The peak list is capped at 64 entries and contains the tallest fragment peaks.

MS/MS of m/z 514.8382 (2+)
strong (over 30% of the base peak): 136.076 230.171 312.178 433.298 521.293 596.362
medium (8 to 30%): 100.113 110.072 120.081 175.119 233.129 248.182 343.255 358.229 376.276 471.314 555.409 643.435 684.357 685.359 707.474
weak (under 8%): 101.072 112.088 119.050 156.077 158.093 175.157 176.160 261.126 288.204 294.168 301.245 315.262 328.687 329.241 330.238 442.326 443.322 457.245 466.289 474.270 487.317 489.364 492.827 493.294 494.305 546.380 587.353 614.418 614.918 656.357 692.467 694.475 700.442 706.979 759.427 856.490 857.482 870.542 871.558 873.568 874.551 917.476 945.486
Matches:
* [TMT6plex]-VLIPTTR: 80%
Fragment matches: Imm-R-NH3 at 112.088 | y1-NH3 at 158.093 | y1 at 175.119 | intact tag at 230.171 | a1 at 301.245 | b1 at 329.241 | b2 at 442.326 | y4-NH3 at 457.245 | y4 at 474.270 | b3 at 555.409 | y5 at 587.353 | y6 at 700.442

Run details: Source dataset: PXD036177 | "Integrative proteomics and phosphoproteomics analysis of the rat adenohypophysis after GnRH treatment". Derived from Rattus norvegicus. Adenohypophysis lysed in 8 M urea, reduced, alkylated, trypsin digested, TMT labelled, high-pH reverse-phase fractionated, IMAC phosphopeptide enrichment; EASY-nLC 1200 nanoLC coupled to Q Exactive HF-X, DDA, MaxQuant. Sample details: material: adenohypophysis; multiplexed conditions: negative control and GnRH (gonadorelin) treated. The peptides result from digestion with trypsin. The method of fragmentation was HCD.